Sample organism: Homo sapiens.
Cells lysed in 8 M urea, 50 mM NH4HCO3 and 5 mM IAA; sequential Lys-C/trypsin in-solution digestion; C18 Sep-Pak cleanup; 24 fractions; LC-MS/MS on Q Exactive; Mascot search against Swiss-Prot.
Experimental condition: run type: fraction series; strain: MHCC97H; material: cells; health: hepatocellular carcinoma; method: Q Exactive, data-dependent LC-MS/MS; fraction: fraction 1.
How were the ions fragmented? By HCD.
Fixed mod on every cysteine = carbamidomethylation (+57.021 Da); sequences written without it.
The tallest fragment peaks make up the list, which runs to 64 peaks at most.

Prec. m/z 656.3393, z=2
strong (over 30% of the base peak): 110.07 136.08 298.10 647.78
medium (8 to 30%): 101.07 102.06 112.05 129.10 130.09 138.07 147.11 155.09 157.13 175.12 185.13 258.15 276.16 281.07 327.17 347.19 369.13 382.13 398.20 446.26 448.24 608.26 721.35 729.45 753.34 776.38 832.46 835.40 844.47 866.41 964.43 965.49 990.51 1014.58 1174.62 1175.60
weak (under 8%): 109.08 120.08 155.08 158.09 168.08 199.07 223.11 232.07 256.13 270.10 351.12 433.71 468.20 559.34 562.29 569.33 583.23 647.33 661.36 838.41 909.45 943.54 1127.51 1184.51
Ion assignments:
mz,ion
147.11,y1 +K
276.16,y2 +E
347.19,y3 +A
446.26,y4 +V
559.34,y5 +L
729.45,y7 +GL
844.47,y8 +N(deam)
943.54,y9 +V
1014.58,y10 +A
1174.62,y11 +C
298.10,b2 +HC
369.13,b3 +A
468.20,b4 +V
583.23,b5 +N(deam)
753.34,b7 +GL
866.41,b8 +L
433.71,b8^2
965.49,b9 +V
129.10,y1-18
130.09,y1-17
258.15,y2-18
351.12,b3-18
270.10,a2
647.33,prec-18^2
232.07,int CA
102.06,Imm-E
110.07,Imm-H
Best hit: HCAVN(deam)GLLVAEK (very strong)
PTMs: deamidation on N5 | Monoisotopic mass: 1310.6653 Da | Share of listed intensity explained: 53% | Protein: ER membrane protein complex subunit 8 (EMC8, O43402) | Residues: 23-34 | Protein's organism: Homo sapiens | Neutral mass: 1310.664 Da | Order not fixed by the main ion series: G6-L7